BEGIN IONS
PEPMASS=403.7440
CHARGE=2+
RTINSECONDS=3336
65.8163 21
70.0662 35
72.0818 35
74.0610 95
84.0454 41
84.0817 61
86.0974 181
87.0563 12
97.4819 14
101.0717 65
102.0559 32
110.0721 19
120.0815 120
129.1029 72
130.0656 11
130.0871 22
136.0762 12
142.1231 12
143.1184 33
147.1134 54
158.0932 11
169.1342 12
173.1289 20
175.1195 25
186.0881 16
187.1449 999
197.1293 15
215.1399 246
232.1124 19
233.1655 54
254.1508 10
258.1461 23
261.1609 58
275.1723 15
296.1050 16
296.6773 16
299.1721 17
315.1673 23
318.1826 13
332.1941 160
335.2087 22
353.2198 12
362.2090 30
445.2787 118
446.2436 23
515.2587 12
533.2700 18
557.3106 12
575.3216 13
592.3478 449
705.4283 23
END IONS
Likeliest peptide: TLFLGQK
Est. probability: 0.99
Error: +4.5 ppm; Matched intensity: 88%; Cleavages seen: 6 of 6; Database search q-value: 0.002; Measured neutral mass: 805.473 Da
Ion assignments: a(1) at 74.0610, Q-NH3 immonium at 84.0454, K-NH3 immonium at 84.0817, L/I immonium at 86.0974, Q immonium at 101.0717, F immonium at 120.0815, y(1)-H2O at 129.1029, y(1)-NH3 at 130.0871, y(1) at 147.1134, internal GQ-CO at 158.0932, internal GQ at 186.0881, a(2) at 187.1449, b(2)-H2O at 197.1293, b(2) at 215.1399, internal LF-CO at 233.1655, y(2)-NH3 at 258.1461, internal LF at 261.1609, y(2) at 275.1723, y(5)++ at 296.6773, internal LGQ at 299.1721, y(3)-NH3 at 315.1673, internal FLG at 318.1826, y(3) at 332.1941, y(6)++ at 353.2198, b(3) at 362.2090, y(4) at 445.2787, internal FLGQ at 446.2436, y(5)-NH3 at 575.3216, y(5) at 592.3478, y(6) at 705.4283

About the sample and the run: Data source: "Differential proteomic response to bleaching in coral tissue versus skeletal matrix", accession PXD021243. Conditions of this sample: organism: Montipora capitata; material: skeletal matrix; treatment: non-bleached. The sample was digested using trypsin. The spectra come from Q Exactive, and fragmentation was by HCD.